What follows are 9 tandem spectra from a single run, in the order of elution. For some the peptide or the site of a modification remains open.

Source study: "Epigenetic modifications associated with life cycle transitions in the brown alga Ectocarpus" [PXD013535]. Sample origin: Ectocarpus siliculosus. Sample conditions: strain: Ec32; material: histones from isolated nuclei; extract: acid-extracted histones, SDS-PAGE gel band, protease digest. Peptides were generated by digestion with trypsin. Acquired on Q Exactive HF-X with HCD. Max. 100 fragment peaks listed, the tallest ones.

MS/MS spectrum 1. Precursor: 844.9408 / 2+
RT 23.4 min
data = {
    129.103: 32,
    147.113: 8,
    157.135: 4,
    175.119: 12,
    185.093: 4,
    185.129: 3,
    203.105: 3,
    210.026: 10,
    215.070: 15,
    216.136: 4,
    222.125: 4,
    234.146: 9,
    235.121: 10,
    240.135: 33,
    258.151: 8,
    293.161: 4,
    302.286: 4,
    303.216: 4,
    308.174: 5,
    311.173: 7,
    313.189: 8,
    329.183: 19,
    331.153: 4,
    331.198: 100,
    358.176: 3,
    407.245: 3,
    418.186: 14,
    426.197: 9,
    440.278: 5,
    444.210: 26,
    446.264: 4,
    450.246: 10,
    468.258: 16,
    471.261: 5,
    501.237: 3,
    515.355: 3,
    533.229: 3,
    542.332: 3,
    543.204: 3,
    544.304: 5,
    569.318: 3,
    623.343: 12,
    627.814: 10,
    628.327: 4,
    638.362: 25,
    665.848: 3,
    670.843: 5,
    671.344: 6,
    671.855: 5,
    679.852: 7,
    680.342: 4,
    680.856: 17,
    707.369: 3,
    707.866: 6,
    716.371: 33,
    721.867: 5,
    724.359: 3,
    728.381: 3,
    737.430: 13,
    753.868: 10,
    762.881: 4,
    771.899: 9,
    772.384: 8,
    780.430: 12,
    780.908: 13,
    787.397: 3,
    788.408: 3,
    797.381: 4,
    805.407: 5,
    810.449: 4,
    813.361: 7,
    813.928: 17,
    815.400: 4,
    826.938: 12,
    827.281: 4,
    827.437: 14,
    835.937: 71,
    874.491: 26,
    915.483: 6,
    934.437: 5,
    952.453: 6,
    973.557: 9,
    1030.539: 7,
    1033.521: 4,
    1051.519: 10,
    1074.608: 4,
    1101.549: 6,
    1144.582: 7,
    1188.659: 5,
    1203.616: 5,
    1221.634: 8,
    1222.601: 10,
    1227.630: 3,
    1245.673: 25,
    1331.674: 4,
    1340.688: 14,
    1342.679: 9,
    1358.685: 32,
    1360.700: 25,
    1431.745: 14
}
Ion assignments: 147.113 y1, 234.146 y2, 331.198 y3, 468.258 y4, 638.362 y6, 737.430 y7, 874.491 y8, 973.557 y9, 1074.608 y10, 1188.659 y11, 1245.673 y12, 623.343 y12++, 1360.700 y13, 680.856 y13++, 1431.745 y14, 716.371 y14++, 780.430 y15++, 329.183 b3, 444.210 b4, 501.237 b5, 815.400 b8, 952.453 b9, 1051.519 b10, 1221.634 b12, 1358.685 b13, 679.852 b13++, 728.381 b14++, 771.899 b15++, 129.103 y1-H2O, 216.136 y2-H2O, 313.189 y3-H2O, 450.246 y4-H2O, 1342.679 y13-H2O, 671.855 y13-H2O++, 707.369 y14-H2O++, 707.866 y14-NH3++, 240.135 b2-H2O, 311.173 b3-H2O, 426.197 b4-H2O, 797.381 b8-H2O, 934.437 b9-H2O, 1033.521 b10-H2O, 1203.616 b12-H2O, 1340.688 b13-H2O, 670.843 b13-H2O++, 671.344 b13-NH3++, 762.881 b15-H2O++, 787.397 a8, 835.937 parent-H2O++, 185.093 PS internal, 235.121 HP internal, 308.174 GIH internal
Ranked matches:
#1 EKAN(+0.98)GNTVHVGIHPSK (confidence 0.99)
Modifications: deamidation on N4
Bond coverage: 14 of 15
Protein match: 50S ribosomal protein L24, chloroplastic (Esi_0091_0005, D7G8N0)
Observed mass: 1687.867 Da

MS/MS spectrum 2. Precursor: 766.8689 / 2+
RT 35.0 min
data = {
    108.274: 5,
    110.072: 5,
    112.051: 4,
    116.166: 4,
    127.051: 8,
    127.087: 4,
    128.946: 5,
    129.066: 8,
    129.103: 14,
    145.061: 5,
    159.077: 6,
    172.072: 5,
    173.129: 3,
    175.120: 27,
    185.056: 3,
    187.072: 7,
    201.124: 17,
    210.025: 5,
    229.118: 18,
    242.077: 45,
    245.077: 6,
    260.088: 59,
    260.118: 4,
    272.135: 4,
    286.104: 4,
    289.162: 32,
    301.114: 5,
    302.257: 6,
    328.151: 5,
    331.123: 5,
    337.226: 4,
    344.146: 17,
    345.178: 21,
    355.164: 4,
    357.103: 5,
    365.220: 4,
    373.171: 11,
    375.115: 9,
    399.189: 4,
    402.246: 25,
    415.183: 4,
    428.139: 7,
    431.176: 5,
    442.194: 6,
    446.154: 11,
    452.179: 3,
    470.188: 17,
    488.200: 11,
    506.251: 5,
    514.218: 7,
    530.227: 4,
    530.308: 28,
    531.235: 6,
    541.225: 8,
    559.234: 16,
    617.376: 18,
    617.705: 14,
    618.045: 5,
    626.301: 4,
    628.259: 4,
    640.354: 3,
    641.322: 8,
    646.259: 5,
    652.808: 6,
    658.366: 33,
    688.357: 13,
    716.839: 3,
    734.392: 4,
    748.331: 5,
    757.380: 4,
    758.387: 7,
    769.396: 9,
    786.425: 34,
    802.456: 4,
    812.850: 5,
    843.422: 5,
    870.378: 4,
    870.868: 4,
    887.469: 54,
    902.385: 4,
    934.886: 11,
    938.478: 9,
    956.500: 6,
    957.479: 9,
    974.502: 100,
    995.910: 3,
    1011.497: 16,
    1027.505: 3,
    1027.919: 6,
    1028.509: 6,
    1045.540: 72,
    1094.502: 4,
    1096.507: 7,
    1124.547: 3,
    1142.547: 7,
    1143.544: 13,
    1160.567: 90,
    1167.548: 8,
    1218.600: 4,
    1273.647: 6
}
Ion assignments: 175.120 y1, 289.162 y2, 402.246 y3, 530.308 y4, 658.366 y5, 786.425 y6, 887.469 y7, 974.502 y8, 1045.540 y9, 1160.567 y10, 1273.647 y11, 145.061 b2, 260.088 b3, 373.171 b4, 488.200 b5, 559.234 b6, 272.135 y2-NH3, 769.396 y6-NH3, 956.500 y8-H2O, 957.479 y8-NH3, 1028.509 y9-NH3, 1142.547 y10-H2O, 1143.544 y10-NH3, 127.051 b2-H2O, 242.077 b3-H2O, 355.164 b4-H2O, 470.188 b5-H2O, 541.225 b6-H2O, 628.259 b7-H2O, 345.178 a4, 159.077 AS internal, 187.072 DA internal, 201.124 DL-CO internal, 229.118 DL internal, 344.146 DLD internal, 415.183 DLDA internal, 431.176 SDLD internal
Ranked matches:
#1 GSDLDASTQQQLNR (confidence 0.99)
Modifications: none
Bond coverage: 12 of 13
Protein match: ATP synthase subunit alpha (Esi_0026_0111, D8LJM3)
Observed mass: 1531.723 Da

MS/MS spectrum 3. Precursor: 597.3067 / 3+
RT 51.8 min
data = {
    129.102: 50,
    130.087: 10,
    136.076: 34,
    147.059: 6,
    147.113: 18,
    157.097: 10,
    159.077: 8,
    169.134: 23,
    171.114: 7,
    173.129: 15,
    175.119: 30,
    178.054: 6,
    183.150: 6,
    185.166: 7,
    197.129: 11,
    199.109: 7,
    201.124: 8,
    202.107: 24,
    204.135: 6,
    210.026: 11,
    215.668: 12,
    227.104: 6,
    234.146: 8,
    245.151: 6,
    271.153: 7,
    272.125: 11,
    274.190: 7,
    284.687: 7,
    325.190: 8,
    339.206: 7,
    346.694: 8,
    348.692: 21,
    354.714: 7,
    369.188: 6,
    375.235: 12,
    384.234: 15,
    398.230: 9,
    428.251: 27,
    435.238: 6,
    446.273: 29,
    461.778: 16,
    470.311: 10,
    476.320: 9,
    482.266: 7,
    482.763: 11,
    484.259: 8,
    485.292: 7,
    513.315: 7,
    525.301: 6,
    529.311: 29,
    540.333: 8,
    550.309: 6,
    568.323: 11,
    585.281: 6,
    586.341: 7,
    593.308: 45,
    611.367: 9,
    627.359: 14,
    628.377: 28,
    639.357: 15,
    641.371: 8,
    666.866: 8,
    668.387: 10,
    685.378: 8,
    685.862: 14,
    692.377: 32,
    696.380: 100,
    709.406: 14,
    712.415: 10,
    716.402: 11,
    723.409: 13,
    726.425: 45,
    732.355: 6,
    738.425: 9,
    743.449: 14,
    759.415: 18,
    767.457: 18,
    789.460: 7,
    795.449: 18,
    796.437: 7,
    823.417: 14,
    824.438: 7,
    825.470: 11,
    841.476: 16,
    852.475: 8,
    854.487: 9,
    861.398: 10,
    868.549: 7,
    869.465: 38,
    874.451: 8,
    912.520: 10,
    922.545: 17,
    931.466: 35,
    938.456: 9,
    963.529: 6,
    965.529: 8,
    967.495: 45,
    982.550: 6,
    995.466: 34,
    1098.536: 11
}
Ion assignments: 175.119 y1, 274.190 y2, 375.235 y3, 446.273 y4, 593.308 y5, 692.377 y6, 346.694 y6++, 823.417 y7, 938.456 y8, 995.466 y9, 271.153 b2, 384.234 b3, 568.323 b5, 639.357 b6, 696.380 b7, 348.692 b7++, 795.449 b8, 398.230 b8++, 852.475 b9, 967.495 b10, 484.259 b10++, 1098.536 b11, 529.311 y5-CH4SO, 628.377 y6-CH4SO, 759.415 y7-CH4SO, 874.451 y8-CH4SO, 931.466 y9-CH4SO, 550.309 b5-H2O, 611.367 a6, 668.387 a7, 767.457 a8, 272.125 VGD internal
Ranked matches:
#1 NRLPSAGVGDMVM(+15.99)ATVR (confidence 0.99)
Modifications: oxidation on M13
Bond coverage: 14 of 16
Protein match: 60S ribosomal protein L23 (Esi_0174_0048, D8LGN4)
Observed mass: 1788.898 Da

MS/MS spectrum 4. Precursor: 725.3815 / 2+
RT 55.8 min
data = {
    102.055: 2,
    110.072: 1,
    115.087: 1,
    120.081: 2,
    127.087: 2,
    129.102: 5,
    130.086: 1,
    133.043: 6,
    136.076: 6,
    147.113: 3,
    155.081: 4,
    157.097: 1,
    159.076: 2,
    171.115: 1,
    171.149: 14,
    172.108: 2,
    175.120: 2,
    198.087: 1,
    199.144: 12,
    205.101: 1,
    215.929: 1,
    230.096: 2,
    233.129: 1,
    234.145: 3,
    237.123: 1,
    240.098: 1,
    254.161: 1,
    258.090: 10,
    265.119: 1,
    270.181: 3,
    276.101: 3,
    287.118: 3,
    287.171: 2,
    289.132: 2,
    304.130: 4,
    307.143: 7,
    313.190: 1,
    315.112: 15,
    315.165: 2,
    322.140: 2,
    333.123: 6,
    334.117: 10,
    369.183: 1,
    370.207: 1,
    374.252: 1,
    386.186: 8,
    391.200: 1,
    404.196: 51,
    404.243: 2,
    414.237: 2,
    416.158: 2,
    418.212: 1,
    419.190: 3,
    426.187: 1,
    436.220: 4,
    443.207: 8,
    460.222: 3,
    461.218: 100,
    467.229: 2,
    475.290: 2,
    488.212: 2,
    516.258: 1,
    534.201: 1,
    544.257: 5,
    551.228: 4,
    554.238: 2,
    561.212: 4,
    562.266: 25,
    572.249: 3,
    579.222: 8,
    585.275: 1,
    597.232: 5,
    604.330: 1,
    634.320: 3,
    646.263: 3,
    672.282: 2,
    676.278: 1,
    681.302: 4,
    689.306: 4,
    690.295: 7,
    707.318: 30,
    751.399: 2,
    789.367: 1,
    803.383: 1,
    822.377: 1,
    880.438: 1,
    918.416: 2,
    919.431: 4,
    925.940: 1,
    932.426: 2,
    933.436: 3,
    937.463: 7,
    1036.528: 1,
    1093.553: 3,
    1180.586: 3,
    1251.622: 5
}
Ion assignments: 147.113 y1, 234.145 y2, 475.290 y5, 604.330 y6, 751.399 y7, 880.438 y8, 937.463 y9, 1036.528 y10, 1093.553 y11, 1180.586 y12, 1251.622 y13, 199.144 b2, 270.181 b3, 414.237 b5, 129.102 y1-H2O, 130.086 y1-NH3, 171.149 a2, 102.055 imm(E), 120.081 imm(F)
Ranked matches:
#1 VVASGVGEFEAGISK (confidence 0.90)
Modifications: none
Bond coverage: 11 of 14
Protein match: Elongation factor 1-alpha (EEF1A2, D7FZS6)
Observed mass: 1448.748 Da

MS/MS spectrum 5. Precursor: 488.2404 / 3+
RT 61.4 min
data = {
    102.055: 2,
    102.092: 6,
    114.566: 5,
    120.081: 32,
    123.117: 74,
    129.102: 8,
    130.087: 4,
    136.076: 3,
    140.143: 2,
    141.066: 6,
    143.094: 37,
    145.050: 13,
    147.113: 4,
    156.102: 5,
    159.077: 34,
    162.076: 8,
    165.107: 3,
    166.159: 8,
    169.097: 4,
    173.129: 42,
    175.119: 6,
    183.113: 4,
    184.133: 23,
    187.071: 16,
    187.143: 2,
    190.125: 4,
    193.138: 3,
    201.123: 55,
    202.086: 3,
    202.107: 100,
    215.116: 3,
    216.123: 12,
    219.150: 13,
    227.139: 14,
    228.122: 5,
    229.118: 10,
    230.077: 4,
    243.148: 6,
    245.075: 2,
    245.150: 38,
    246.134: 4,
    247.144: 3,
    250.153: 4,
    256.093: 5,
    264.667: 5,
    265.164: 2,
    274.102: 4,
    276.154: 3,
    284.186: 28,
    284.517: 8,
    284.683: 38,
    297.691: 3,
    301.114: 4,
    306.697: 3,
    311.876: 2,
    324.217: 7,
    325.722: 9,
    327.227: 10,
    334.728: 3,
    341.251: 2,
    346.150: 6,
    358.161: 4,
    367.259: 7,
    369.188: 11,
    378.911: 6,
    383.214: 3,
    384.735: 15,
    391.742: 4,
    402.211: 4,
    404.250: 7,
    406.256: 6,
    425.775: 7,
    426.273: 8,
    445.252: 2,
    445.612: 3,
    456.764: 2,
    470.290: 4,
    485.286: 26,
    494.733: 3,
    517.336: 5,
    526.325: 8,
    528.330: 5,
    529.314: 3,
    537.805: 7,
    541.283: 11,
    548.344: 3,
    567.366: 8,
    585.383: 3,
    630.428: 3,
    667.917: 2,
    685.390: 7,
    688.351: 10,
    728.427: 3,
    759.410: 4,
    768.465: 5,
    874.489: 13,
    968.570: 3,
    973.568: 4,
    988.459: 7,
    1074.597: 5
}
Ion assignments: 175.119 y1, 383.214 y3, 541.283 y5, 688.351 y6, 988.459 y9, 494.733 y9++, 229.118 b2, 201.123 a2, 120.081 imm(F)
Ranked matches:
#1 DLFVNDAFGTAHR (confidence 0.30)
#2 other (confidence 0.70)
Observed mass: 1461.699 Da

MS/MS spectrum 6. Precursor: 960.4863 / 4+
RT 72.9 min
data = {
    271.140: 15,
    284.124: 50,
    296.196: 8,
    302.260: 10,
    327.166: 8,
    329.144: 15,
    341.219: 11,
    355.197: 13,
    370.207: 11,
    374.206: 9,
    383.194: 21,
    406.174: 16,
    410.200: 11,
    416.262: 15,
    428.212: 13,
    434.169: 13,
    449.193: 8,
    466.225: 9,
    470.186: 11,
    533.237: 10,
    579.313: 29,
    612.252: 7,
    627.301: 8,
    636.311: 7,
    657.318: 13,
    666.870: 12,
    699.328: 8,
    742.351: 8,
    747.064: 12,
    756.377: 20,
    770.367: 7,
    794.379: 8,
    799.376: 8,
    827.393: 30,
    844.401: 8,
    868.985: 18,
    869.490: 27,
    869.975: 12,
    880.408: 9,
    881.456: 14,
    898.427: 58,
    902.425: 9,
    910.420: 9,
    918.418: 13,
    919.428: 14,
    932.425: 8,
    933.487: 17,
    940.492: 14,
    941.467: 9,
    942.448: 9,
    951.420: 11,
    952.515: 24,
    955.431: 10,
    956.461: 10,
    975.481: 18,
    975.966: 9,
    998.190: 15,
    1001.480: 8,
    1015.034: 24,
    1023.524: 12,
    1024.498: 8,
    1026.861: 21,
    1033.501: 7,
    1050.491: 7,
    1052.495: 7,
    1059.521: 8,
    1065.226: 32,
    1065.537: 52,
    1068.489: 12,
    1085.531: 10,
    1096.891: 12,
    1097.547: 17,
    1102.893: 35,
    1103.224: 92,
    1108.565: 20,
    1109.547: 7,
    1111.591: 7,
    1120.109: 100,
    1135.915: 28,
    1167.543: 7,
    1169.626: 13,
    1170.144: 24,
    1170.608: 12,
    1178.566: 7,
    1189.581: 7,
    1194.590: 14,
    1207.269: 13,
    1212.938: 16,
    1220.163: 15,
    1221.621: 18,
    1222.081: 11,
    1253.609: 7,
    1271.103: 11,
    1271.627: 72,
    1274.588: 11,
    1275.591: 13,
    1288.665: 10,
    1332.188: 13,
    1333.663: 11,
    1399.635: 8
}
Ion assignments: 416.262 y4, 666.870 y12++, 868.985 y16++, 933.487 y17++, 1015.034 y18++, 1120.109 y20++, 747.064 y20+++, 1169.626 y21++, 1220.163 y22++, 1288.665 y23++, 1332.188 y24++, 940.492 y26+++, 1026.861 y29+++, 1065.226 y30+++, 1102.893 y31+++, 1135.915 y32+++, 1212.938 y34+++, 434.169 b4, 533.237 b5, 1111.591 y20-NH3++, 406.174 a4, 329.144 GDGV internal, 374.206 PIY internal, 869.490 y16++ M+1, 1103.224 y31+++ M+1
Ranked matches:
#1 TTGC(+71.04)VLDSGDGVSHTVPIYEGYALPHAINRLDLAGR (confidence 0.35)
#2 other (confidence 0.65)
Observed mass: 3837.916 Da

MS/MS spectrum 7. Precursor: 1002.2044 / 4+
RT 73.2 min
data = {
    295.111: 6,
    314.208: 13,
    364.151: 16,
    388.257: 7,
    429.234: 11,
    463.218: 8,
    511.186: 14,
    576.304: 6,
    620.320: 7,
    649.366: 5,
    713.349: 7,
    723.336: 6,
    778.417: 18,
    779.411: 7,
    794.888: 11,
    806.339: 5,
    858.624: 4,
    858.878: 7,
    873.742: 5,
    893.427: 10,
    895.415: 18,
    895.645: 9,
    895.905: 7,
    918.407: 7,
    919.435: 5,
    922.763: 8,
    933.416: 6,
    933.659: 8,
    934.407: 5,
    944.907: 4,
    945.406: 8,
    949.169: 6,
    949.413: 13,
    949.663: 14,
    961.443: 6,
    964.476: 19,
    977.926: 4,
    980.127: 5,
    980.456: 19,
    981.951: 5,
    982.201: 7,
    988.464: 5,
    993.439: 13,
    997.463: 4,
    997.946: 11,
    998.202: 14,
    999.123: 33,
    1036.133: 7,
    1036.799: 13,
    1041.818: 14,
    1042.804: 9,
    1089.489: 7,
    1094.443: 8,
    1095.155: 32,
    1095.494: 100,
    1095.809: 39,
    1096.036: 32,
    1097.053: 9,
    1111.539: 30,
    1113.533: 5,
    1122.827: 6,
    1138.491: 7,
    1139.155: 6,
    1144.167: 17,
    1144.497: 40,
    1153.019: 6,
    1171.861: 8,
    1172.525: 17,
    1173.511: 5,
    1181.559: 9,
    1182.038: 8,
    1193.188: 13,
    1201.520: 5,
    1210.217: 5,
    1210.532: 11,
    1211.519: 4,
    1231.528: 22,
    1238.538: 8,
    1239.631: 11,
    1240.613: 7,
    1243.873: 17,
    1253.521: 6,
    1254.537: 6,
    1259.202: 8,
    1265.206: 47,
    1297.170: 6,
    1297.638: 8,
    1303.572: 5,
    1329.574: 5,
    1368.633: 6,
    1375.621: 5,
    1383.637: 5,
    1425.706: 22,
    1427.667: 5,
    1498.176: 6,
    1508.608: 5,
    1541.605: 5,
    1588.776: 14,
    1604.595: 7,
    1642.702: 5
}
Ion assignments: 388.257 y3, 649.366 y5, 778.417 y6, 893.427 y7, 964.476 y8, 1111.539 y9, 1239.631 y10, 620.320 y10++, 1425.706 y12, 713.349 y12++, 1588.776 y13, 794.888 y13++, 1153.019 y21++, 1181.559 y22++, 873.742 y24+++, 1383.637 y25++, 922.763 y25+++, 980.127 y27+++, 1498.176 y28++, 999.123 y28+++, 1041.818 y29+++, 1095.155 y30+++, 1144.167 y31+++, 1193.188 y32+++, 1231.528 y33+++, 1265.206 y34+++, 949.169 y34++++, 314.208 b3, 429.234 b4, 576.304 b5, 723.336 b6, 1172.525 y22-H2O++, 997.946 parent-NH3++++, 364.151 TDF internal, 463.218 IYGE internal, 511.186 TDFM(+15.99) internal, 949.413 y34++++ M+1, 949.663 y34++++ M+2, 998.202 parent-NH3++++ M+1, 1095.494 y30+++ M+1, 1144.497 y31+++ M+1
Ranked matches:
#1 VITDFM(+15.99)C(+57.02)QGGDFTRGN(+0.98)GTGGESIYGEKFADENFQLK (confidence 0.65)
#2 other (confidence 0.35)
Observed mass: 4004.788 Da

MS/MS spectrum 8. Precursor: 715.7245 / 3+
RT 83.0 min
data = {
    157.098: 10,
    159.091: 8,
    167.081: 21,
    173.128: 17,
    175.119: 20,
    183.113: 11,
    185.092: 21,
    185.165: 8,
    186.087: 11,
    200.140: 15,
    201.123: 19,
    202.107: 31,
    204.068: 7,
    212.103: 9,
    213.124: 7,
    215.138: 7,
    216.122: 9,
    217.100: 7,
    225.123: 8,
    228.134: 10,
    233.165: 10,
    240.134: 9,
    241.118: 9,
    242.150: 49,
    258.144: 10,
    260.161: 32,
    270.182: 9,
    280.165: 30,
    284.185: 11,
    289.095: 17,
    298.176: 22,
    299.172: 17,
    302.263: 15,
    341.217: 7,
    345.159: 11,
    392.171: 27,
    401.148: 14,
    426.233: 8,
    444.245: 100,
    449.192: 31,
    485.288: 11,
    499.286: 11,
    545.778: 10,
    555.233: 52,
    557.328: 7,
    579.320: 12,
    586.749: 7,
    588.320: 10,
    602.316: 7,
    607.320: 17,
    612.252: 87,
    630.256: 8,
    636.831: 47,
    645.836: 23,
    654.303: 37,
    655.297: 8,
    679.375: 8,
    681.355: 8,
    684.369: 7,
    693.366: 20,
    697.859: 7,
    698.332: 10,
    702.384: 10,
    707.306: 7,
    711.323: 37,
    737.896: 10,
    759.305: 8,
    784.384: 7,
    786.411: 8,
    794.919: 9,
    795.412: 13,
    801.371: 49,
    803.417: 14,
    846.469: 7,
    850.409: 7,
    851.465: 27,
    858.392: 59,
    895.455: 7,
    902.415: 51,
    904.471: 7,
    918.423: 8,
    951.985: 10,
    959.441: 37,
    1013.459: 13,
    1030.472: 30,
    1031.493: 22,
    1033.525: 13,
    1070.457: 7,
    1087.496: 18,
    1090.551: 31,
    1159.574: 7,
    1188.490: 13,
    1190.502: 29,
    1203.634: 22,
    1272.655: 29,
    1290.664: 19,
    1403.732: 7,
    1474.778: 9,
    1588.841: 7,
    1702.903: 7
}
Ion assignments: 260.161 y2, 444.245 y4, 557.328 y5, 242.150 b2, 341.217 b3, 607.320 b5, 904.471 b8, 1033.525 b9, 1090.551 b10, 545.778 b10++, 1203.634 b11, 602.316 b11++, 1290.664 b12, 645.836 b12++, 1403.732 b13, 702.384 b13++, 1474.778 b14, 737.896 b14++, 1588.841 b15, 794.919 b15++, 851.465 b16++, 426.233 y4-H2O, 225.123 b2-NH3, 786.411 b7-NH3, 1272.655 b12-H2O, 636.831 b12-H2O++, 693.366 b13-H2O++, 579.320 a5, 240.134 GLS-H2O internal, 258.144 GLS internal, 280.165 PVT-H2O internal, 298.176 PVT internal, 299.172 LAN internal
Ranked matches:
#1 LQVEHPVTEGLSLANLPSIQ (confidence 0.99)
Modifications: none
Bond coverage: 13 of 19
Protein match: biotin carboxylase (ACC, D7G4Z4)
Observed mass: 2144.152 Da

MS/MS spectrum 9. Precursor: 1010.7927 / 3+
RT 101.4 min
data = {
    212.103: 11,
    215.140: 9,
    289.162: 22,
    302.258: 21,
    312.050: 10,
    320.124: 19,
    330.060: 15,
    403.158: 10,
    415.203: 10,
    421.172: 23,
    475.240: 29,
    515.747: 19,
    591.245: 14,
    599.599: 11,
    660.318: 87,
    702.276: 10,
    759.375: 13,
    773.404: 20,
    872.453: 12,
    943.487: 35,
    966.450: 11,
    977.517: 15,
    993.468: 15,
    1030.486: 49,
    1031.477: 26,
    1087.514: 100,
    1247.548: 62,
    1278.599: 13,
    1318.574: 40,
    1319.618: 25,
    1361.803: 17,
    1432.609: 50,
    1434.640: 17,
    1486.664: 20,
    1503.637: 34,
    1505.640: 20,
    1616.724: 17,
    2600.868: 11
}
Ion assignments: 289.162 y2, 475.240 y3, 660.318 y5, 773.404 y6, 1030.486 y8, 515.747 y8++, 1087.514 y9, 1247.548 y10, 1318.574 y11, 1432.609 y12, 1503.637 y13, 1616.724 y14, 320.124 b3, 421.172 b4, 403.158 b4-H2O, 591.245 b6-H2O
Ranked matches:
#1 DGFTSTFEEAGATVLANAC(+57.02)GPC(+57.02)IGQWNR at M+1 (confidence 0.90)
Modifications: carbamidomethylation on C19 and carbamidomethylation on C22
Bond coverage: 13 of 27
Protein match: Aconitate hydratase (ACO, D7FQN5)
Observed mass: 3029.356 Da (M+1 peak)